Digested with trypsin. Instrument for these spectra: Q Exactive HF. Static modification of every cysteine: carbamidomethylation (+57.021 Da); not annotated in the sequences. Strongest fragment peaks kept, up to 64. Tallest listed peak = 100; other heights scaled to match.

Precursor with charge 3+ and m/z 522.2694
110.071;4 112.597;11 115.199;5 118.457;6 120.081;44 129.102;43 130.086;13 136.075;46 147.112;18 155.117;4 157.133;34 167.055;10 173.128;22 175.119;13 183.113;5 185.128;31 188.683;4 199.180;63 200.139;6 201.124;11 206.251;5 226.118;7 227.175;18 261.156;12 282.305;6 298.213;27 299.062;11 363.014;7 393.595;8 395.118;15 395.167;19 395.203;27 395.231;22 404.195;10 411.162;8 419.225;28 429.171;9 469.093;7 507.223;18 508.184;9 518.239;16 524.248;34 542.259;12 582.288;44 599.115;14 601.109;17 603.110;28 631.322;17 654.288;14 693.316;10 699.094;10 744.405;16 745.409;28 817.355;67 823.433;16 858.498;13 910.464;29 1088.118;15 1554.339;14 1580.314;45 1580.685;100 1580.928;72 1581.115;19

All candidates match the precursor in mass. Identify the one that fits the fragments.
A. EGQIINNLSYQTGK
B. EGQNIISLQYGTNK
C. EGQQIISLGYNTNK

B, that is, EGQNIISLQYGTNK.

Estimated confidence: secure
What each peak is: 136.075 Y immonium, 582.288 y5, 129.102 y1-H2O, 524.248 b5-H2O, 910.464 y8, 419.225 y4, 147.112 y1, 823.433 y7, 130.086 y1-NH3, 542.259 b5, 261.156 y2, 693.316 y6-NH3, 429.171 b4, 411.162 b4-H2O
Likely co-fragmented peptide: AIILIGGPCK/2 at m/z 521.31, with 185.128 b2, 298.213 b3, 404.195 y3, 518.239 y5, 631.322 y6, 744.405 y7